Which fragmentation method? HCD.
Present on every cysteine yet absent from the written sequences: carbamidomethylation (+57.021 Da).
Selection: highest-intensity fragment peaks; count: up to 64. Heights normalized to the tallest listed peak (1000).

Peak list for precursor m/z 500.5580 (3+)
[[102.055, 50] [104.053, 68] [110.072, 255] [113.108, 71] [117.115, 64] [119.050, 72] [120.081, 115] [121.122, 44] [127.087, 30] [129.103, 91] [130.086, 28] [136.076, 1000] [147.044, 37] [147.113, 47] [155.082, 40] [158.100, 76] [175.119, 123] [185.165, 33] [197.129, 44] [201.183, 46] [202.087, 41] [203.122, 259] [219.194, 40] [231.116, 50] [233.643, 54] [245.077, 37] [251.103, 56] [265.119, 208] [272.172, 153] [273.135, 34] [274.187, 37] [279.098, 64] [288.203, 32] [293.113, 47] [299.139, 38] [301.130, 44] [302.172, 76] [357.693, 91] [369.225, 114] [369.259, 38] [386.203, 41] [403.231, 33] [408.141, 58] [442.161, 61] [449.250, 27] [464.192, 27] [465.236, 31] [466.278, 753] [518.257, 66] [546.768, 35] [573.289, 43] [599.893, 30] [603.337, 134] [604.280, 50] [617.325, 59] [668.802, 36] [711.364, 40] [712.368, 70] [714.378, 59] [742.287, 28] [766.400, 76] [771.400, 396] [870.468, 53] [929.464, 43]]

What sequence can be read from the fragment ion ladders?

Neutral precursor mass: 1498.652 Da, from m/z 500.5580 at charge 3+.

Here is the y series, read from the C-terminus and starting from water plus a proton (19.018):
y1 175.119: +156.101 = R
y2 272.172: +97.053 = P
y3 369.225: +97.053 = P
y4 466.278: +97.053 = P
y5 603.337: +137.059 = H
y6 766.400: +163.063 = Y
y7 929.464: +163.064 = Y
Gap between the last y ion and the whole peptide (MH+): 570.20 = a gap of unknown composition

b series, reading in from the N-terminus, initial value a proton (1.007):
b2 293.113: +292.106 = maybe E + Y; order not shown
b3 408.141: +115.028 = D

Across the two ladders, b 408.141 to the complement of y 929.464: 163.06 = Y

From these steps alone: [gap 292.106]DYYYHPPPR.

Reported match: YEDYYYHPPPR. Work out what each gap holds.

YE weighs 292.106, for the gap of 292.106.
The peptide's calculated mass is 1498.652 Da.

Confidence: almost certain, 99%
Marked peaks: imm(Y) 136.076 | y4 466.278 | imm(H) 110.072 | a2 265.119 | y2 272.172 | y5 603.337 | y1 175.119 | y3 369.225 | y5²⁺ 302.172 | y6 766.400 | internal-DY 279.098 | internal-DYY 442.161 | b3 408.141 | internal-DY-CO 251.103 | y4²⁺ 233.643 | y9²⁺ 604.280 | imm(E) 102.055 | b2 293.113 | internal-YH 301.130 | y7 929.464 | internal-ED 245.077 | y10²⁺ 668.802 | y8²⁺ 546.768 | internal-YH-CO 273.135 | y7²⁺ 465.236 | internal-YYH 464.192 | y4-NH3 449.250